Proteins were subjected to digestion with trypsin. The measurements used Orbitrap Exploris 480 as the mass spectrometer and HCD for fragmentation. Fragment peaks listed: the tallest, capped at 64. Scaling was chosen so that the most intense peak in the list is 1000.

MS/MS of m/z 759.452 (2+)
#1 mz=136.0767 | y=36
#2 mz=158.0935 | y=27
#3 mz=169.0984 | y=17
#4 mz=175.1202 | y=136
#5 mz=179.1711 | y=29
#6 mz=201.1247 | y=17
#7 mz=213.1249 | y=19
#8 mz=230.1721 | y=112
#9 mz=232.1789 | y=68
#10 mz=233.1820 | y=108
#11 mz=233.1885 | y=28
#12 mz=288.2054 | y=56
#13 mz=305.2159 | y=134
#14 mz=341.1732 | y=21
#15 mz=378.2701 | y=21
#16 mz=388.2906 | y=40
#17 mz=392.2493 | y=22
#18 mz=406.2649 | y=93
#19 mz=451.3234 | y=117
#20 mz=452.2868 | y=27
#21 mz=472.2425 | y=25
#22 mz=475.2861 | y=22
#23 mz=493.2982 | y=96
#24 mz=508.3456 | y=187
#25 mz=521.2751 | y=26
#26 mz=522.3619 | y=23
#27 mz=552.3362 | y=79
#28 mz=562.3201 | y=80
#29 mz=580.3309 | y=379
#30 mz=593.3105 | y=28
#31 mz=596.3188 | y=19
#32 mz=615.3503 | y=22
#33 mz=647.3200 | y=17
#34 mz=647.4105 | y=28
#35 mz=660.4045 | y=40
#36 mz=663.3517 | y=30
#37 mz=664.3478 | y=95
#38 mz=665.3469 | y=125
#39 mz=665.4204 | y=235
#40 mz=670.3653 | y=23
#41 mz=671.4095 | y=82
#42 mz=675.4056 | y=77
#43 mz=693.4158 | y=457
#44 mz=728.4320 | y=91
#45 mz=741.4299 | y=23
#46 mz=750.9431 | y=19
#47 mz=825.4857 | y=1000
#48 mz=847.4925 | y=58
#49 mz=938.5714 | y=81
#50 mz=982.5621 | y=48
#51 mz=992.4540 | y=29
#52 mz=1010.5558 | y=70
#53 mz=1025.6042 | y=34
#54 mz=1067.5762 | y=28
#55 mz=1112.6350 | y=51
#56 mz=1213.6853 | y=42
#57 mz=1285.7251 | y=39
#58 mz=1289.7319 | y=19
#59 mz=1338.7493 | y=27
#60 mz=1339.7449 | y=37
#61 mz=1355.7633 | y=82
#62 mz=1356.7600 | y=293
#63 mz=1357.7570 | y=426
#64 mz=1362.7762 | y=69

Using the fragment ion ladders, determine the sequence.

The neutral mass calculated from the precursor m/z 759.452 and charge 2+ is 1516.889 Da.

y series, read from the C-terminus, starting from water plus a proton (19.018):
y1 451.3234: +432.3056 = K(+304.21)
y2 508.3456: +57.0222 = G
y3 671.4095: +163.0639 = Y
y4 728.4320: +57.0225 = G
y5 825.4857: +97.0537 = P
y6 938.5714: +113.0857 = L/I
y7 1025.6042: +87.0328 = S
y8 1112.6350: +87.0308 = S
Going from the last y ion to the whole peptide (MH+): 405.26 = T with the terminal +304.21

b ions read from the N-terminal end; the starting point is a proton (1.007):
b1 406.2649: +405.2576 = T with the terminal +304.21
b2 493.2982: +87.0333 = S
b3 580.3309: +87.0327 = S
b4 693.4158: +113.0849 = L/I
b6 847.4925: +154.0767 = a gap that may be G + P (this step gives no order)
b7 1010.5558: +163.0633 = Y
b8 1067.5762: +57.0204 = G
From: last b ion; to: whole peptide (MH+ - H2O); difference: 432.31 = K(+304.21)

[TMTpro]-TSSLPGYGK[TMTpro], calculated mass 1516.875 Da, is the peptide that was matched. The steps do not tell L from I, so the letters chosen there are not shown by the ladders.

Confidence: 99%
Explained peaks:
mz,ion
451.3234,y1
508.3456,y2
671.4095,y3
728.4320,y4
825.4857,y5
938.5714,y6
1025.6042,y7
1112.6350,y8
406.2649,b1
493.2982,b2
580.3309,b3
693.4158,b4
847.4925,b6
1010.5558,b7
1067.5762,b8
475.2861,b2-H2O
562.3201,b3-H2O
675.4056,b4-H2O
378.2701,a1
552.3362,a3
665.4204,a4
982.5621,a7
750.9431,precursor-NH3 2+
201.1247,SL internal
136.0767,imm(Y)
305.2159,tag ion